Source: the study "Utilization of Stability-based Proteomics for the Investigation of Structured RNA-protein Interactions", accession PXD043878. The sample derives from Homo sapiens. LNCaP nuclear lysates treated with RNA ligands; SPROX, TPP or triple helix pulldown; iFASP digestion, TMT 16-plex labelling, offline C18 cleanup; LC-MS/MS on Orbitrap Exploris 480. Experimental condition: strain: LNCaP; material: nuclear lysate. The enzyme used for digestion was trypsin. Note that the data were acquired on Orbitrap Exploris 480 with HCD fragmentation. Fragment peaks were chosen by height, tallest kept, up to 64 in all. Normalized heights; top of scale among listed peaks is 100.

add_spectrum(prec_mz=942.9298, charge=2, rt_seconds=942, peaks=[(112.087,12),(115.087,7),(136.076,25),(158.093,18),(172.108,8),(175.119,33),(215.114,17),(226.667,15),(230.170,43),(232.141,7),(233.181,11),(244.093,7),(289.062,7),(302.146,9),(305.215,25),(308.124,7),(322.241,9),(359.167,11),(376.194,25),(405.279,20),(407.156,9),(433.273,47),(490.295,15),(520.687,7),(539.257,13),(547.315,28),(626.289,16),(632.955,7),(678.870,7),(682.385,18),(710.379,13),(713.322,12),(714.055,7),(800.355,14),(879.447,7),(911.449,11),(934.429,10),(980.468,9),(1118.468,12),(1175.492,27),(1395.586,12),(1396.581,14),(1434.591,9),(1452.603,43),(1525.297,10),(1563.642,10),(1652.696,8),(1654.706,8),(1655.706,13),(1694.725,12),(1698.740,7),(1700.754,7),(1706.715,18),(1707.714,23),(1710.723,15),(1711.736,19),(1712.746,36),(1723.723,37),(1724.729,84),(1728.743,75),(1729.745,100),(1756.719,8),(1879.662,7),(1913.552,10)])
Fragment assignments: 175.119 (y1), 232.141 (y2), 376.194 (y4), 539.257 (y5), 626.289 (y6), 713.322 (y7), 800.355 (y8), 1118.468 (y12), 1175.492 (y13), 1395.586 (y15), 1452.603 (y16), 433.273 (b1), 490.295 (b2), 547.315 (b3), 710.379 (b4), 911.449 (b7), 158.093 (y1-NH3), 215.114 (y2-NH3), 302.146 (y3-NH3), 359.167 (y4-NH3), 1434.591 (y16-H2O), 980.468 (b8-H2O), 405.279 (a1), 682.385 (a4), 934.429 (p-NH3^2), 308.124 (internal SYG), 112.087 (immonium R-NH3), 136.076 (immonium Y), 305.215 (whole tag), 1396.581 (y15+i)
Candidates, best first:
1. [TMTpro]-QGGYGGSSSSSSYGSGR (0.99)
Theoretical neutral mass: 1883.8570 Da
Precursor mass error: -6.4 ppm
Cleavages seen: 13 of 16
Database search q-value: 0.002
Neutral mass: 1883.845 Da
Cleavage: one end was not made by the enzyme
Residues whose order the peaks leave open: G6-S7, G14-S15